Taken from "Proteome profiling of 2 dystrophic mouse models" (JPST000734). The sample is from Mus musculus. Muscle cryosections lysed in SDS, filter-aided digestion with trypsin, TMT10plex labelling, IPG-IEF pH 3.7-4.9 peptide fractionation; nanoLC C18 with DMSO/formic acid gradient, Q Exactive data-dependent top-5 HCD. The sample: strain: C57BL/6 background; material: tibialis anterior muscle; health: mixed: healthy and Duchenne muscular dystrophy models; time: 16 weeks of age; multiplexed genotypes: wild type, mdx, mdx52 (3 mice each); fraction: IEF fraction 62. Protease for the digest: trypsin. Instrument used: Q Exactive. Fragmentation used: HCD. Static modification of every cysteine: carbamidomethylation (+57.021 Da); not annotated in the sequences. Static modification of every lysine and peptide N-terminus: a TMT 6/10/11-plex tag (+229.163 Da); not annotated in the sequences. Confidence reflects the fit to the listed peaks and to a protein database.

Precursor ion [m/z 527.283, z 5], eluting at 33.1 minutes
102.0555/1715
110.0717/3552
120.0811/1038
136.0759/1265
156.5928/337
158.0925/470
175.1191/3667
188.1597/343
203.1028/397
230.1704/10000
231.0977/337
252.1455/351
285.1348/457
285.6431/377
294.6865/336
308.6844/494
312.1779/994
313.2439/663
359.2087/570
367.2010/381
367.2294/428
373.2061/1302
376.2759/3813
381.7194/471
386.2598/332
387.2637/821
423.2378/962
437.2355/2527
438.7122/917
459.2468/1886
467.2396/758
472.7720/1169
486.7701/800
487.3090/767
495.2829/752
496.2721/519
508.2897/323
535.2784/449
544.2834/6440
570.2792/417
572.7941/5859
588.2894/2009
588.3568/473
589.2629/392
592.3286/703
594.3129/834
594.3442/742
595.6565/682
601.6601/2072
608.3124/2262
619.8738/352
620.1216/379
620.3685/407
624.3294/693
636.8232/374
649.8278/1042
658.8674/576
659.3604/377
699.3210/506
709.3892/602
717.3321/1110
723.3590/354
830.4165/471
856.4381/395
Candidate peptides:
1) TREEQVDGATEKLEEFHR (very high)
Mods: only the fixed ones; Calculated mass: 2631.3658 Da; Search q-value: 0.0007; From protein: Dystonin (Dst, Q91ZU6); Position in protein: 5202-5219; Measured neutral mass: 2631.379 Da
What each peak is: 102.0555 E immonium; 110.0717 H immonium; 120.0811 F immonium; 156.5928 y2++; 158.0925 y1-NH3+; 175.1191 y1+; 203.1028 internal TE-CO; 230.1704 whole tag; 231.0977 internal TE; 285.1348 internal FH; 285.6431 y4-H2O++; 308.6844 b3++; 312.1779 y2+; 373.2061 b4++; 437.2355 b5++; 459.2468 y3+; 486.7701 b6++; 487.3090 internal EK; 535.2784 b7-H2O++; 544.2834 b7++; 570.2792 y4-H2O+; 572.7941 b8++; 588.2894 y4+; 588.3568 internal TEK; 594.3442 y7++; 601.6601 b12+++; 608.3124 b9++; 649.8278 b10-H2O++; 658.8674 y8++; 699.3210 y5-H2O+; 709.3892 y9++; 717.3321 y5+; 723.3590 b11++; 830.4165 y6+; 856.4381 b5-NH3+